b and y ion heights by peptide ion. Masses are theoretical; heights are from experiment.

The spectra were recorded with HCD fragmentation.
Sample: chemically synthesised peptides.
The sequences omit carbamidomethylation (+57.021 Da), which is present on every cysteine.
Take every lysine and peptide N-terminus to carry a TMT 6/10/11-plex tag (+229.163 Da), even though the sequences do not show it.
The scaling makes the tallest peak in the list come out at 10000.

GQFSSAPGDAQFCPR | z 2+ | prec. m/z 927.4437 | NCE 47
175.119;4316 (y1),
272.172;4841 (y2),
287.192;9893 (b1),
415.250;10000 (b2),
432.202;1368 (y3),
562.319;3999 (b3),
579.271;842 (y4),
649.351;3579 (b4),
736.383;3999 (b5),
778.366;3684 (y6),
807.420;2106 (b6),
961.494;105 (b8),
1047.468;421 (y9),
1076.521;842 (b9),
1118.505;211 (y10)

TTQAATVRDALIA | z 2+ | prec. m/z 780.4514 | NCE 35
203.139;1700 (y2),
316.223;200 (y3),
331.218;3899 (b1),
379.232;200 (y7^2),
432.266;1700 (b2),
529.811;2400 (b8^2),
560.324;2500 (b3),
564.822;200 (y11^2),
587.325;9199 (b9^2),
615.346;200 (y12^2),
622.843;5000 (b10^2),
631.361;3000 (b4),
658.388;1200 (y6),
679.385;10000 (b11^2),
702.398;3999 (b5),
735.927;6201 (b12^2),
757.457;900 (y7),
803.446;3701 (b6),
858.504;1400 (y8),
902.514;1400 (b7),
929.541;2000 (y9),
1000.579;1700 (y10),
1128.637;1500 (y11),
1173.642;200 (b9),
1229.685;3000 (y12),
1244.680;200 (b10),
1357.764;800 (b11)

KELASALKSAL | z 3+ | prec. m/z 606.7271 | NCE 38
132.102;300 (y1),
203.139;200 (y2),
294.218;1400 (b1^2),
358.739;10000 (b2^2),
415.281;6802 (b3^2),
416.279;200 (y6^2),
450.800;6299 (b4^2),
494.316;5601 (b5^2),
495.313;500 (y8^2),
529.834;6499 (b6^2),
586.376;3999 (b7^2),
587.428;300 (b1),
647.429;3501 (y4),
716.471;1100 (b2),
760.513;2100 (y5),
765.005;1100 (b8^2),
808.521;200 (b9^2),
829.555;500 (b3),
900.592;900 (b4),
918.582;2600 (y7),
987.624;500 (b5),
989.619;2200 (y8),
1058.661;1000 (b6),
1102.703;700 (y9),
1171.745;700 (b7),
1231.746;600 (y10)

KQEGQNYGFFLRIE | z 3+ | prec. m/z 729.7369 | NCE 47
148.060;2300 (y1),
294.218;2700 (b1^2),
358.247;2900 (b2^2),
417.246;2200 (y3),
422.768;5098 (b3^2),
451.279;2100 (b4^2),
515.308;4900 (b5^2),
530.330;1801 (y4),
572.330;10000 (b6^2),
587.428;4399 (b1),
653.861;1200 (b7^2),
677.398;1700 (y5),
682.372;5898 (b8^2),
755.906;1000 (b9^2),
824.466;900 (y6),
844.529;1000 (b3),
881.488;2600 (y7),
1044.551;1000 (y8),
1158.594;800 (y9)

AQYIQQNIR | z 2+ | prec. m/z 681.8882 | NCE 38
175.119;7002 (y1),
288.203;1700 (y2),
301.207;5498 (b1),
386.227;200 (y6^2),
402.246;1000 (y3),
429.266;6899 (b2),
530.305;1100 (y4),
592.329;10000 (b3),
658.363;1801 (y5),
705.413;7202 (b4),
771.447;1700 (y6),
833.472;3799 (b5),
934.510;2200 (y7),
961.530;1700 (b6),
1062.569;2200 (y8),
1075.573;1400 (b7),
1188.657;800 (b8)

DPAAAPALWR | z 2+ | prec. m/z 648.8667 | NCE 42
175.119;4600 (y1),
345.197;10000 (b1),
361.198;800 (y2),
442.250;500 (b2),
474.282;300 (y3),
513.287;1600 (b3),
545.319;200 (y4),
584.324;3701 (b4),
642.372;1600 (y5),
655.361;4800 (b5),
713.409;600 (y6),
752.414;400 (b6),
784.446;800 (y7),
823.451;1600 (b7),
855.484;600 (y8),
936.535;600 (b8),
952.536;8701 (y9)

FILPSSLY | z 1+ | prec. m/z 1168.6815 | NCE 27
377.239;1300 (b1),
490.323;3799 (b2),
566.282;1000 (y5),
603.407;10000 (b3),
679.366;600 (y6),
700.460;200 (b4),
787.492;700 (b5),
792.450;100 (y7),
874.524;1300 (b6),
987.608;2000 (b7)